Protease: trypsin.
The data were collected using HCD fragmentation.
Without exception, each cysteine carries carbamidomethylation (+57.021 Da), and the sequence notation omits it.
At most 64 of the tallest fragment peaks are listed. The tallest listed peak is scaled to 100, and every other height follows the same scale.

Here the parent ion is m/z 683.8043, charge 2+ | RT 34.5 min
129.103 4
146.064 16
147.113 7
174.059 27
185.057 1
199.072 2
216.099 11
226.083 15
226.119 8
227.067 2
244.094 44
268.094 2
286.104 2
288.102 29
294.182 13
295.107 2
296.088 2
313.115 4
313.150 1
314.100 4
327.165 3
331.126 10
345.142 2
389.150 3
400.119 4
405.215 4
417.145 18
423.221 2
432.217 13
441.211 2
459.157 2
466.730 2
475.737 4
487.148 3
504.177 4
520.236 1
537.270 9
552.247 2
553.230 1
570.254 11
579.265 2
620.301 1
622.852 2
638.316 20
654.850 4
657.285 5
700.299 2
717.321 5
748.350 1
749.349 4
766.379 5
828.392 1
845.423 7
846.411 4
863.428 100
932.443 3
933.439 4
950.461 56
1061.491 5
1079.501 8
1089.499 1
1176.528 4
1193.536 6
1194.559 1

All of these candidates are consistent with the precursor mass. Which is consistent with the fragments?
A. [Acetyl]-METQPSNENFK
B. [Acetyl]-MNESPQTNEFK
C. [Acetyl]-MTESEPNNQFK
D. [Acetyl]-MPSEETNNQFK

Which one? B, [Acetyl]-MNESPQTNEFK. Compare the matched b and y ions: 5 for A, 15 for B, 4 for C and 4 for D.

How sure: firm, 99%
Matched peaks:
129.103	y1-H2O
146.064	a1
147.113	y1
174.059	b1
216.099	int TN
226.083	int NE-H2O
226.119	int PQ
244.094	int NE
288.102	b2
294.182	y2
313.115	int NES-H2O
313.150	int SPQ
327.165	int PQT
331.126	int NES
345.142	int TNE
389.150	a3
400.119	b3-NH3
405.215	y3-H2O
417.145	b3
423.221	y3
432.217	y7(2+)
441.211	int PQTN
466.730	y8-H2O(2+)
475.737	y8(2+)
487.148	b4-NH3
504.177	b4
520.236	y4-NH3
537.270	y4
570.254	int PQTNE
620.301	y5-H2O
638.316	y5
717.321	int PQTNEF
749.349	y6-NH3
766.379	y6
845.423	y7-H2O
863.428	y7
932.443	y8-H2O
933.439	y8-NH3
950.461	y8
1061.491	y9-H2O
1079.501	y9
1176.528	y10-NH3